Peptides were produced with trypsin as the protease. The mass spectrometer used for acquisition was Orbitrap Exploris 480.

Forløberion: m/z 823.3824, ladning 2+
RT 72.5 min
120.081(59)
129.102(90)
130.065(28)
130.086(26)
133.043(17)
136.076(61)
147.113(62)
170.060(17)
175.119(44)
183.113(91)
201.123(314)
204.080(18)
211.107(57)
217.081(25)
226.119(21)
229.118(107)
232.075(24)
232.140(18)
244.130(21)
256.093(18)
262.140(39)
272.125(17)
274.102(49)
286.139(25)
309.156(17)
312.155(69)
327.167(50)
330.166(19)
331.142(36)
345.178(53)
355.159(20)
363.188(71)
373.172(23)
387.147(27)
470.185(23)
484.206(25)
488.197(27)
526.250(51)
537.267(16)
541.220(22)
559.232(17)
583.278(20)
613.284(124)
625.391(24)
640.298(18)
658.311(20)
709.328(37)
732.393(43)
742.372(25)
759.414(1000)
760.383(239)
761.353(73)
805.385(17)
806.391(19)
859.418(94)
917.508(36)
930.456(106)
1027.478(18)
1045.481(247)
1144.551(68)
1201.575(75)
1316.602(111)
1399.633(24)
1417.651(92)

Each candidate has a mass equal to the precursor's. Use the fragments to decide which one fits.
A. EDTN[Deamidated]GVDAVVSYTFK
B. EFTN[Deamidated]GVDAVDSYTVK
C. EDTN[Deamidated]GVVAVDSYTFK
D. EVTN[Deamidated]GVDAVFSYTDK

D: EVTN[Deamidated]GVDAVFSYTDK. Totals of matched b and y ions: 1 for A, 1 for B, 3 for C and 15 for D.

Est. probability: 99%
Peak annotations: 147.113 -> y1, 262.140 -> y2, 363.188 -> y3, 526.250 -> y4, 613.284 -> y5, 859.418 -> y7, 930.456 -> y8, 1045.481 -> y9, 1144.551 -> y10, 1201.575 -> y11, 1316.602 -> y12, 1417.651 -> y13, 709.328 -> y13(2+), 229.118 -> b2, 330.166 -> b3, 129.102 -> y1-18, 130.086 -> y1-17, 244.130 -> y2-18, 345.178 -> y3-18, 1027.478 -> y9-18, 1399.633 -> y13-18, 211.107 -> b2-18, 312.155 -> b3-18, 484.206 -> b5-18, 583.278 -> b6-18, 201.123 -> a2, 217.081 -> int TN[Deamidated], 256.093 -> int TN[Deamidated]G-18, 272.125 -> int N[Deamidated]GV, 274.102 -> int TN[Deamidated]G, 286.139 -> int VDA, 373.172 -> int VTN[Deamidated]G, 120.081 -> immonium F, 136.076 -> immonium Y